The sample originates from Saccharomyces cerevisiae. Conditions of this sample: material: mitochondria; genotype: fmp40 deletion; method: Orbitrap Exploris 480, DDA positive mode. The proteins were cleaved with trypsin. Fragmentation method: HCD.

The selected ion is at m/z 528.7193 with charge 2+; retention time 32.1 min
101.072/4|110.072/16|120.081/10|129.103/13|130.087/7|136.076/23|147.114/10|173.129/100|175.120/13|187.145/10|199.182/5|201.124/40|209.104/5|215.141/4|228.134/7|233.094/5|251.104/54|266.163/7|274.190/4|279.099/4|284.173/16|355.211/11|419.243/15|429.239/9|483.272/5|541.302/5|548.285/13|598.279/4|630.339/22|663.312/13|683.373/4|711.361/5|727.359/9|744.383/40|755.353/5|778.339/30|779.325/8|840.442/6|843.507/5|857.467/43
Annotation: y1 (175.120); y3 (419.243); y4 (548.285); y5 (663.312); y6 (778.339); b2 (279.099); a2 (251.104); Imm-F (120.081); Imm-Y (136.076)
First choice: DYDDEPFR - near certain, 99%
Mods: none
Theoretical neutral mass: 1055.4196 Da
Intensity explained: 29%
Backbone bonds with an ion: 5 of 7
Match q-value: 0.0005
Protein: ATP-dependent RNA helicase MSS116, mitochondrial (MSS116, P15424)
Organism: Saccharomyces cerevisiae
Observed mass: 1055.424 Da
Residues the ladder does not order: D1-Y2, P6-F7